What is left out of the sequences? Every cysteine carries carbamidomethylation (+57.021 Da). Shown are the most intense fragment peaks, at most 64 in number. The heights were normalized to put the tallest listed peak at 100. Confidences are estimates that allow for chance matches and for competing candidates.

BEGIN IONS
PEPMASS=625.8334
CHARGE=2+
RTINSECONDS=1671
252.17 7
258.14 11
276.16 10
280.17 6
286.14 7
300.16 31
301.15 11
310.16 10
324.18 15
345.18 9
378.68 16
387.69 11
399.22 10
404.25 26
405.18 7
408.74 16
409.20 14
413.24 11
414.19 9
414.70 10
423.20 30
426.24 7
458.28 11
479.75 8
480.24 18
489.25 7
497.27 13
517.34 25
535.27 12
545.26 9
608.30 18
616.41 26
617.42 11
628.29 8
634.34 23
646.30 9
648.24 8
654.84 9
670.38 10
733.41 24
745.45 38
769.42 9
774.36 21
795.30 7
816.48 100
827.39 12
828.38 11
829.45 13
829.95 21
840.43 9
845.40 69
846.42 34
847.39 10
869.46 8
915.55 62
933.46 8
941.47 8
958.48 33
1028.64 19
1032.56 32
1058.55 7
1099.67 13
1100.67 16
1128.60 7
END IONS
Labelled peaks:
535.27,y5
634.34,y6 +V
733.41,y7 +V
1032.56,y10 +GEL
405.18,b4
Candidate: AFGELVVSDVSK (fairly confident)
Modified residues: none | Calculated monoisotopic mass: 1249.6554 Da | Intensity explained: 9% | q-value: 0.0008 | Neutral mass: 1249.652 Da | Residues whose order the peaks leave open: A1-F2, G3-E4, S8-K12
Likely co-fragmented peptide: SKEEATQALVAEVLKEK (3+), giving b3 345.18, y3 404.25, y4 517.34, b5 545.26, y5 616.41, b6 646.30, y6 745.45, b7 774.36, y7 816.48, b8 845.40, y8 915.55, b9 958.48, y9 1028.64, y10 1099.67, b11 1128.60

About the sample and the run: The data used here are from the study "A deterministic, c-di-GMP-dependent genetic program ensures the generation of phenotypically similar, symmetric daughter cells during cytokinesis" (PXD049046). The sample was prepared from Myxococcus xanthus. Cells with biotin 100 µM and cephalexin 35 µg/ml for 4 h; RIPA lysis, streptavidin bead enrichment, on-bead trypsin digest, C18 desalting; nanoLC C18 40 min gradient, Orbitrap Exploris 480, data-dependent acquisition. Sample details: material: cells; treatment: biotin 100 µM and cephalexin 35 µg/ml; time: 4 h; medium: 1% CTT liquid medium; extract: streptavidin enrichment of biotinylated proteins, on-bead tryptic digest. Proteins were proteolysed with trypsin. The fragmentation method was HCD, and the measurements were made on Orbitrap Exploris 480.